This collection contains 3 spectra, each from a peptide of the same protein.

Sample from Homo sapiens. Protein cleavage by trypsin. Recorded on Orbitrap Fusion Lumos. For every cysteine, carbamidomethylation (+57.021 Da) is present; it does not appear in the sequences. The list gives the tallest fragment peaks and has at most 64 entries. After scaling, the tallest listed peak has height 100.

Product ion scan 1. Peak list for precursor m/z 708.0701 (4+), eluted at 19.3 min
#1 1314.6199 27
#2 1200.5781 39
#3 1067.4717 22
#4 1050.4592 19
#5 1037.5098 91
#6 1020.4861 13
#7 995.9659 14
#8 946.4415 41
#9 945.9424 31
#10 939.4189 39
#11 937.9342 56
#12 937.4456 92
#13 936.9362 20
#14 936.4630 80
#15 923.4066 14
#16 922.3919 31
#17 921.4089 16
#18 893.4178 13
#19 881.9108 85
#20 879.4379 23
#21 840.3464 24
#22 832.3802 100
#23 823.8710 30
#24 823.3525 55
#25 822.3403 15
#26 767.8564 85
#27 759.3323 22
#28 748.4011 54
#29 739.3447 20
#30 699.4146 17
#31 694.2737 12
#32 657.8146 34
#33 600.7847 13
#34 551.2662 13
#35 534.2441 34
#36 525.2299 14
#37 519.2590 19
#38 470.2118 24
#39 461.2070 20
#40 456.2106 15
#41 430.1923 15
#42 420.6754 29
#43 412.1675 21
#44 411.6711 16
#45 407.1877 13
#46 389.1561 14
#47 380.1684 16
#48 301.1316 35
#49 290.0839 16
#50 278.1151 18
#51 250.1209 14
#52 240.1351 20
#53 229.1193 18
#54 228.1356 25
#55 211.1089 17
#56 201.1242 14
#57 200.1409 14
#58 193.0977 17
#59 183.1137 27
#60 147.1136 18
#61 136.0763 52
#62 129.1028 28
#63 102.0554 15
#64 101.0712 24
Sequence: QKFM[Oxidation]CEVQVEGYNYTGMGNSTNKK - 99%
Peak annotations: y15^2 (832.38), y10 (1037.51), y16^2 (881.91), y14^2 (767.86), y9 (936.46), y7 (748.40), immonium Y (136.08), y17^2 iso1 (946.44), y11 (1200.58), b7 (939.42), y12^2 (657.81), b8^2 (534.24), b7-17 (922.39), y17^2 (945.94), y15-17^2 (823.87), b6^2 (420.68), y1-18 (129.10), y12 (1314.62), int(VQ) (228.14), b6 (840.35), b7^2 (470.21), a1 (101.07), y8 (879.44), b8 (1067.47), b6-17^2 (412.17), b7-18^2 (461.21), y17-18^2 (936.94), y13^2 (739.34), b2-17 (240.14), y10^2 (519.26), int(EV) (229.12), y1 (147.11), int(YN) (278.12), int(EV-18) (211.11), b7-18 (921.41), b6-18^2 (411.67), int(CE) (290.08), b6-18 (822.34), immonium E (102.06), int(VQ-28) (200.14), int(YN-28) (250.12), int(EV-28) (201.12), b8-18^2 (525.23), b4 (551.27), y11^2 (600.78), y10-17 (1020.49), b5-17 (694.27)

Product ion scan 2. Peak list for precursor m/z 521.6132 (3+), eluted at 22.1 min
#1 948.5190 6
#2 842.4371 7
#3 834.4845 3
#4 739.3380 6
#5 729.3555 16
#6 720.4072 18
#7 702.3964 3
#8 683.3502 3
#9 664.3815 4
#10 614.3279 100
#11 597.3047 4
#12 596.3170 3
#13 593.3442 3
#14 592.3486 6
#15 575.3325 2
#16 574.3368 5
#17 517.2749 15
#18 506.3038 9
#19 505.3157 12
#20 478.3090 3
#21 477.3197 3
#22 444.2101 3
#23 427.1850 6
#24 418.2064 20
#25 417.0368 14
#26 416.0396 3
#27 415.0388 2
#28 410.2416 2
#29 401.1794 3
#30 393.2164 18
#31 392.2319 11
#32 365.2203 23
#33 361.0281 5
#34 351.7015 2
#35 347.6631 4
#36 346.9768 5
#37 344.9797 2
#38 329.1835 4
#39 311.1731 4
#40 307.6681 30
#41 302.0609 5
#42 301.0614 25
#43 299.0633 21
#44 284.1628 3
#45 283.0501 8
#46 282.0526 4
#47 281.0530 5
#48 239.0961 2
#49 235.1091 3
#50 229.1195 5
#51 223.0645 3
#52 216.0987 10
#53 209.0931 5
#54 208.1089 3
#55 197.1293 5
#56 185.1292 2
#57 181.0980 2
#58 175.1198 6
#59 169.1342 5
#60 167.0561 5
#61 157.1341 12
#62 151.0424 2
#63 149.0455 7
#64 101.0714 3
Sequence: [Gln->pyro-Glu]-QPAIISQLDPVNER - 90%
Peak annotations: y5 (614.33), y5^2 (307.67), a4 (365.22), y3 (418.21), b4 (393.22), y6 (729.36), y4 (517.27), int(AI-28) (157.13), int(SQ) (216.10), b5 (506.30), y7 (842.44), y1 (175.12), b2 (209.09), int(PV-28) (169.13), int(PV) (197.13), int(LD) (229.12), y5-17 (597.30), int(PVN) (311.17), int(ISQ) (329.18), immonium Q (101.07), y3-17 (401.18), int(SQLD) (444.21), y5-18 (596.32), a2 (181.10), int(AI) (185.13)

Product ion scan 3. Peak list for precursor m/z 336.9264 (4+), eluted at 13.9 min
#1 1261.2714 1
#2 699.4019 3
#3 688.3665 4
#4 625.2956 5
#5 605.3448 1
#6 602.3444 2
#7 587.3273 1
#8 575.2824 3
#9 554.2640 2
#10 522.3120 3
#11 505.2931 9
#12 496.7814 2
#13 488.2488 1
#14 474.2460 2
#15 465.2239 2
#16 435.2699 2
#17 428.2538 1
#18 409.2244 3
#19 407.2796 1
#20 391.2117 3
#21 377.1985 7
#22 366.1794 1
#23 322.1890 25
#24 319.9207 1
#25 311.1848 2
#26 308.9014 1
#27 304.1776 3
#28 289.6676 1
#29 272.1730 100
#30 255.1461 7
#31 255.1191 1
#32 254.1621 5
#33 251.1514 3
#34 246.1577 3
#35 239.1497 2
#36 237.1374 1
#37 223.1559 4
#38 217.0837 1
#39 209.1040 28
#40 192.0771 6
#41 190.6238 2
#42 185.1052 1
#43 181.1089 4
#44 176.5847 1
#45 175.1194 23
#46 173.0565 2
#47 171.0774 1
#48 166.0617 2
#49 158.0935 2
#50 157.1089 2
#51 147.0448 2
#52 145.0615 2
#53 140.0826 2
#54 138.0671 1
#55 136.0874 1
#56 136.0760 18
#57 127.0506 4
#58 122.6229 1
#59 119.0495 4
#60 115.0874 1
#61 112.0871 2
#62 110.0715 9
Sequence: YGDGPRPPKMAR - 99%
Peak annotations: y1 (175.12), immonium Y (136.08), y4 (505.29), y3 (377.20), y2 (246.16), y6 (699.40), y1-17 (158.09), y5 (602.34), int(GPR) (311.18), y9-17^2 (496.78), y1-18 (157.11), immonium R-17 (112.09), y7^2 (428.25)
Likely also present: LAHISTDPR [z=3] - y2 (272.17), b3 (322.19), b4 (435.27), y4 (488.25), y5 (575.28), y6 (688.37)

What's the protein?
ATP-dependent RNA helicase A (DHX9, Q08211).

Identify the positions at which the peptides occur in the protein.
QKFMCEVQVEGYNYTGMGNSTNKK (32-55), QPAIISQLDPVNER (1117-1130), YGDGPRPPKMAR (1155-1166).

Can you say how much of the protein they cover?
Coverage = 50/1270 residues = 4%.